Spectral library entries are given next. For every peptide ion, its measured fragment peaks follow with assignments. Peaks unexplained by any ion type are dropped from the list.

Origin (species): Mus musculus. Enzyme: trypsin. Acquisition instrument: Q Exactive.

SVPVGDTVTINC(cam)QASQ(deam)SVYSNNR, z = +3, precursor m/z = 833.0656
175.119 306 y1
187.109 265 b2
383.227 81 b4
470.222 85 int. PVGDT
490.237 502 y4
569.291 232 int. PVGDTV
653.299 999 y5
752.373 290 y6
839.399 632 y7
968.441 267 y8
1055.473 516 y9
1126.511 465 y10
1528.650 87 y13
How sure: confident